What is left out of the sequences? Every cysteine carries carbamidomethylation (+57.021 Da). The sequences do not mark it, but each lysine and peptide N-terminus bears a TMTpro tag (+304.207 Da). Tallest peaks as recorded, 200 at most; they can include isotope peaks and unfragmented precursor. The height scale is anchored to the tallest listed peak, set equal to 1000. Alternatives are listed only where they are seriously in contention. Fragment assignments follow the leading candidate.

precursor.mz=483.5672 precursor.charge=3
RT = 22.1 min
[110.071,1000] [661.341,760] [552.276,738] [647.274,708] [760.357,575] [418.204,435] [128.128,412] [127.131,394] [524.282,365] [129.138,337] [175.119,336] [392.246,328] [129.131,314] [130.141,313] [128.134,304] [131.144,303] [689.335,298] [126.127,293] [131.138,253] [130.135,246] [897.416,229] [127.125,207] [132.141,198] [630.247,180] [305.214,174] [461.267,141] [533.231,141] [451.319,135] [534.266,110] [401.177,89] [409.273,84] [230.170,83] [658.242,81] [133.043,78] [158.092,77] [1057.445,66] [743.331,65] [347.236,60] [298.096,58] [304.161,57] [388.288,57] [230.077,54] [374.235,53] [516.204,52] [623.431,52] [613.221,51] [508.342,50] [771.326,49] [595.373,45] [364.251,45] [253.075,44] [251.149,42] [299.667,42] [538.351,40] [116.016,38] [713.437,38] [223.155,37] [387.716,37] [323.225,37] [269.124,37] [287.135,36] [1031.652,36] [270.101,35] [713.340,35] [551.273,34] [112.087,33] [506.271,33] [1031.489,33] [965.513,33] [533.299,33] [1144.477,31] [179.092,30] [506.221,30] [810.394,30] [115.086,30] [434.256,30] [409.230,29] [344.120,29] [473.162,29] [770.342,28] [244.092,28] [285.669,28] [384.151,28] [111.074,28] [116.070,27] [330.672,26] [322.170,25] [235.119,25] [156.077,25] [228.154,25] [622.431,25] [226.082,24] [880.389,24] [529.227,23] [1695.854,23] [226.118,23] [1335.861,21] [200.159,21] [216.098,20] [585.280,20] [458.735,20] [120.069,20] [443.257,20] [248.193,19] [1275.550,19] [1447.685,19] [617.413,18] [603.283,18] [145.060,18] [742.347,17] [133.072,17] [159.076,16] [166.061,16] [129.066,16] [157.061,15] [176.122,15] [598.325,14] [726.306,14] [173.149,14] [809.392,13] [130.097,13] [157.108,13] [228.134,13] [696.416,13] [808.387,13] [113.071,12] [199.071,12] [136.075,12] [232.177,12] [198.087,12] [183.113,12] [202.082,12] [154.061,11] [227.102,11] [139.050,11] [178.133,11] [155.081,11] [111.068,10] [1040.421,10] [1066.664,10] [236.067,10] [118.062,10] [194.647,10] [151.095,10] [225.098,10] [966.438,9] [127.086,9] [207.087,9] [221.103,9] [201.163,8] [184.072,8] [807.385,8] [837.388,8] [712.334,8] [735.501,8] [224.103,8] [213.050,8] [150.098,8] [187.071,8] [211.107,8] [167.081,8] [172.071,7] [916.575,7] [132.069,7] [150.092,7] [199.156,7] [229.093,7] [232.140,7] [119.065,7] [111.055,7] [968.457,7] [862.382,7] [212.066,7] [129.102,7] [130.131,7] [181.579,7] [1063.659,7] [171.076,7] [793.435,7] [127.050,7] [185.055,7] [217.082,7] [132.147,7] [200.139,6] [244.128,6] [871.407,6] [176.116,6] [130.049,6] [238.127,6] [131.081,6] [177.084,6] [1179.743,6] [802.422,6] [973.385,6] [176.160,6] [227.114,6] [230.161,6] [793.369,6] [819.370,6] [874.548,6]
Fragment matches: 175.119 y1 +R; 304.161 y2 +E; 418.204 y3 +N; 533.231 y4 +D; 647.274 y5 +N; 760.357 y6 +L; 897.416 y7 +H; 1057.445 y8 +C; 529.227 y8^2; 392.246 b1 +S; 552.276 b2 +C; 689.335 b3 +H; 802.422 b4 +L; 458.735 b5^2 +N; 1031.489 b6 +D; 157.108 y1-H2O; 158.092 y1-NH3; 287.135 y2-NH3; 401.177 y3-NH3; 516.204 y4-NH3; 630.247 y5-NH3; 742.347 y6-H2O; 743.331 y6-NH3; 880.389 y7-NH3; 1040.421 y8-NH3; 534.266 b2-H2O; 364.251 a1; 524.282 a2; 661.341 a3; 200.139 internal-LN-CO; 202.082 internal-ND-CO; 216.098 internal-NE-CO; 223.155 internal-HL-CO; 226.082 internal-NE-H2O; 228.134 internal-LN; 230.077 internal-ND; 244.092 internal-NE; 251.149 internal-HL; 270.101 internal-CH-CO; 298.096 internal-CH; 344.120 internal-NDN; 473.162 internal-NDNE; 110.071 immonium H; 112.087 immonium R-NH3; 133.043 immonium C(cam); 305.214 whole tag; 126.127 reporter; 127.125 reporter; 127.131 reporter; 128.128 reporter; 128.134 reporter; 129.131 reporter; 129.138 reporter; 130.131 reporter; 130.135 reporter; 130.141 reporter; 131.138 reporter; 131.144 reporter; 132.141 reporter; 132.147 reporter; 111.074 immonium H 13C; 176.122 y1 13C
Likeliest peptide: SCHLNDNER
Est. probability: 0.99
Competing matches: none found
Modified residues: only the fixed ones
Formula: C51[13C]7H94N18[15N]2O21S
Theoretical neutral mass: 1447.6799 Da
Precursor error: -0.1 ppm
Bond coverage: 8 of 8
Specificity: one end was not made by the enzyme
Order not shown by the fragments: none

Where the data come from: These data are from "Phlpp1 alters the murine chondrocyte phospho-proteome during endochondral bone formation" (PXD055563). Source organism: Mus musculus. Conditions of this sample: material: chondrocytes; extract: total protein (unenriched); fraction: 01. Proteolytic enzyme: trypsin. Spectrometer: Orbitrap Fusion Lumos.